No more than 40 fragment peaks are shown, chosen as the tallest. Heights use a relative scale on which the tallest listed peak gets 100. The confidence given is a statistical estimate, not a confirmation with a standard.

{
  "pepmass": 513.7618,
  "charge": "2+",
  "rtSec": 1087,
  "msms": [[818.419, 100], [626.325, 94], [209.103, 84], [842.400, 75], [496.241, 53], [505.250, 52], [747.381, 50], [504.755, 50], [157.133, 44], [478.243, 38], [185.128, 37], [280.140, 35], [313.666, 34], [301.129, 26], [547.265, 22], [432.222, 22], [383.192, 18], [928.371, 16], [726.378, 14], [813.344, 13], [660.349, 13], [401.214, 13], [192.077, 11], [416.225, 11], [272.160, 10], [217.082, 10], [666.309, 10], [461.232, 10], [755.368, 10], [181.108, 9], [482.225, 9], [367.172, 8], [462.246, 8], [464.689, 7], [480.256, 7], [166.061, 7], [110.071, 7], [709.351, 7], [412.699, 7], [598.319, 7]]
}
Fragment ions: y4 = 416.225, y5 +M = 547.265, y6 +L = 660.349, y7 +S = 747.381, y8 +A = 818.419, y9++ +H = 478.243, b2 +AH = 209.103, b3 +A = 280.140, b4 +S = 367.172, b5 +L = 480.256, b5-H2O = 462.246, a2 = 181.108, prec-H2O++ = 504.755, prec-NH3++ = 505.250, internal ASL = 272.160, imm. H = 110.071
Suggested sequence: AHASLMSPGR - 0.99
Modified residues: none | Elemental formula: C42H71N15O13S | Calculated mass: 1025.5076 Da | Mass error: +1.4 ppm | Matched intensity: 48% | Bonds covered: 6 of 9 | Measured neutral mass: 1025.509 Da | Order not fixed by the main ion series: S7-R10

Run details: Sample details: run type: standard. The experiment used HCD for fragmentation. Source: synthetic peptides.